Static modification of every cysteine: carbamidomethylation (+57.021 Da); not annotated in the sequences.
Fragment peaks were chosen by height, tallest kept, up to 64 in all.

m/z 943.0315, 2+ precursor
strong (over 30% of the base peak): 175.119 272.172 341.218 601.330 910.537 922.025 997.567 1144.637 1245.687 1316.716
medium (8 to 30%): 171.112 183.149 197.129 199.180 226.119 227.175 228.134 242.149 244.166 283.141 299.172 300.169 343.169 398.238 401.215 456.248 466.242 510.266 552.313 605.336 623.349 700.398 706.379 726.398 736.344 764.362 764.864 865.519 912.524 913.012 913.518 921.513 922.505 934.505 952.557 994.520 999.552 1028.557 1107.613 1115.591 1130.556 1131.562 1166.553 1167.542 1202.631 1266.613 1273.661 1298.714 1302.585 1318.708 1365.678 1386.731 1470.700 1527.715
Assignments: y1 +R (175.119) | y2 +P (272.172) | y3 +E (401.215) | y5 +TV (601.330) | y6 +V (700.398) | y8 +PI (910.537) | y9 +S (997.567) | y10 +F (1144.637) | y11 +T (1245.687) | y11(2+) (623.349) | y12 +A (1316.716) | b2 +IL (227.175) | b4 +GN (398.238) | y12-18 (1298.714) | b5-17 (552.313) | a2 (199.180) | p-17(2+) (934.505) | LG internal (171.112)
Suggested sequence: ILGNK[Carbamyl]ATFSPIVTVEPR
Confidence: moderate, 65%
Close rivals: [Carbamyl]-ILGNKATFSPIVTVEPR, very low, 35%
The fragments leave the site open.
Organism: Homo sapiens

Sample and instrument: Source species: Homo sapiens. Conditions of this sample: strain: LoVo. Cleavage enzyme: trypsin. The technique used to fragment the peptides was HCD.